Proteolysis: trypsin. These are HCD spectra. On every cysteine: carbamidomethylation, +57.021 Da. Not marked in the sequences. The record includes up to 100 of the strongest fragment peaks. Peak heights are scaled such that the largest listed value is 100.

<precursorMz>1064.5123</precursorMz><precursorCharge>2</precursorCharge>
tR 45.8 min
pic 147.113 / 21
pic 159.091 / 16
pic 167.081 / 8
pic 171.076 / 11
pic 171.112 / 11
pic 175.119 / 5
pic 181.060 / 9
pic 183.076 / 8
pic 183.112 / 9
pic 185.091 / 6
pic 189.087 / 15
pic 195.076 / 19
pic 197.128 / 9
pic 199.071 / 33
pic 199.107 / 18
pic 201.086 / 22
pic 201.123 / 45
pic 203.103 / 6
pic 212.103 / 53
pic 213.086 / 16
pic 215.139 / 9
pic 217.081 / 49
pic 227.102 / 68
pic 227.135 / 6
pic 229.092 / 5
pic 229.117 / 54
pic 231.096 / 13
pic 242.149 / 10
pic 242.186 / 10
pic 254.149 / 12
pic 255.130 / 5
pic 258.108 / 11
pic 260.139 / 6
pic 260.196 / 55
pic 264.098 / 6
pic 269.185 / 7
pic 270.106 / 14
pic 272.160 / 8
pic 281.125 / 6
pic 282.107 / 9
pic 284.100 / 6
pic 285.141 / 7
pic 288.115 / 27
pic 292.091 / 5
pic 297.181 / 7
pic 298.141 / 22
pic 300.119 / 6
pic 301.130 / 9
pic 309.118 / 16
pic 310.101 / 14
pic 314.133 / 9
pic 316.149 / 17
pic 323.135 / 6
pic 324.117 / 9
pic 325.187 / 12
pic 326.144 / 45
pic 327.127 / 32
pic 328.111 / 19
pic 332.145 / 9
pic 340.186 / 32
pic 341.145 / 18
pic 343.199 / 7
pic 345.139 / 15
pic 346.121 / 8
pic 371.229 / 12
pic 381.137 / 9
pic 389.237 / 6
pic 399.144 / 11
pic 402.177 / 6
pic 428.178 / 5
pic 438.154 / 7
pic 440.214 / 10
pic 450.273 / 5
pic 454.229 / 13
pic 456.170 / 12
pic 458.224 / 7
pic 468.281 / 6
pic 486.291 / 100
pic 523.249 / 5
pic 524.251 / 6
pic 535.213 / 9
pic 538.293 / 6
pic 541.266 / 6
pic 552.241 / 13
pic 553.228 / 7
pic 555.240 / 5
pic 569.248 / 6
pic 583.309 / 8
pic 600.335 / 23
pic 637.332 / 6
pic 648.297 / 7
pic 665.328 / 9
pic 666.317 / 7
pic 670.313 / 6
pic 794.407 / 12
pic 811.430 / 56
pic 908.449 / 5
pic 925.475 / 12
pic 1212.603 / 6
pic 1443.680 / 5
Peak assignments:
mz,ion
147.113,y1
260.196,y2
389.237,y3
486.291,y4
600.335,y5
811.430,y7
925.475,y8
1212.603,y10
229.117,b2
316.149,b3
242.186,y2-18
371.229,y3-18
468.281,y4-18
583.309,y5-17
794.407,y7-17
908.449,y8-17
298.141,b3-18
555.240,b6-18
201.123,a2
242.149,internal AGL
254.149,internal GLT-18
258.108,internal EAG
272.160,internal GLT
314.133,internal TET-18
323.135,internal NPE-18
326.144,internal NPN
328.111,internal ESE-18
332.145,internal TET
340.186,internal PEL
341.145,internal NPE
343.199,internal AGLT
345.139,internal SEAG
346.121,internal ESE
402.177,internal TWN
454.229,internal NPEL
552.241,internal PNNPE
665.328,internal PNNPEL
159.091,imm. W
Best candidate: VESEAGLTETWNPNNPELK
Estimated confidence: 0.99
Mods: none
Theoretical neutral mass: 2127.0120 Da
Error: -0.9 ppm
Bonds covered: 10 of 18
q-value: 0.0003
Measured neutral mass: 2127.010 Da
Residues the ladder does not order: V1-E2, E4-E9, T10-W11, P13-N14